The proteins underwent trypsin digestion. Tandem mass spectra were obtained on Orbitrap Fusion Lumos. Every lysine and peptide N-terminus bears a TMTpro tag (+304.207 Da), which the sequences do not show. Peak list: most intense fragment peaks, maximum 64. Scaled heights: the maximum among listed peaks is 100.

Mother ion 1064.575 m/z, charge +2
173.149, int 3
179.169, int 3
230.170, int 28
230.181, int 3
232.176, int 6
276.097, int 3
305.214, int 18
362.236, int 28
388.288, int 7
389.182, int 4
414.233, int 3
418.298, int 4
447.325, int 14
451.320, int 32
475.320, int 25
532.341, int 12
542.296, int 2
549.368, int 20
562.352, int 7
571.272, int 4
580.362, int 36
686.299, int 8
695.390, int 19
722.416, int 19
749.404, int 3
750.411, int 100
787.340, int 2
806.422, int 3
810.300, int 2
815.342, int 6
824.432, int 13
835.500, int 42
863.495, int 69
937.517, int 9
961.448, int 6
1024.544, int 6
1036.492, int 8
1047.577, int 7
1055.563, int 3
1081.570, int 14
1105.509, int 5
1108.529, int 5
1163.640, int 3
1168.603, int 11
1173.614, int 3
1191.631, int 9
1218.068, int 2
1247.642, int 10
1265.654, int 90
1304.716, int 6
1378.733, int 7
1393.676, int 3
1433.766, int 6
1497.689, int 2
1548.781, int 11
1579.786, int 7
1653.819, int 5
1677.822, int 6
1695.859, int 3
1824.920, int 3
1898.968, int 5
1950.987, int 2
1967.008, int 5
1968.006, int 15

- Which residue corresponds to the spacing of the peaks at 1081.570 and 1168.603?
  The two peaks differ by 87.033; this matches serine (S), residue mass 87.032.

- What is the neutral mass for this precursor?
  2127.135 Da = 2 × (m/z − 1.00728).

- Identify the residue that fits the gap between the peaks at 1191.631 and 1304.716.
  Gap 113.085: leucine or isoleucine (L/I), residue mass 113.084.

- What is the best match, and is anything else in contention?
  1. GIGW[Dioxidation]IPSGSLEDEK	0.90

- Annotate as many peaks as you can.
  276.097 GW[Dioxidation] internal, 305.214 cleaved tag, 362.236 b1+, 389.182 IGW[Dioxidation] internal, 447.325 a2+, 451.320 y1+, 475.320 b2+, 532.341 b3+, 562.352 y2-H2O+, 571.272 PSGSLE internal, 580.362 y2+, 695.390 y3+, 722.416 a4+, 750.411 b4+, 806.422 y4-H2O+, 824.432 y4+, 835.500 a5+, 863.495 b5+, 937.517 y5+, 1024.544 y6+, 1047.577 b7+, 1055.563 precursor-H2O++, 1081.570 y7+, 1163.640 a9+, 1168.603 y8+, 1173.614 b9-H2O+, 1191.631 b9+, 1247.642 y9-H2O+, 1265.654 y9+, 1304.716 b10+, 1378.733 y10+, 1433.766 b11+, 1548.781 b12+, 1579.786 y11-NH3+, 1653.819 y12+, 1677.822 b13+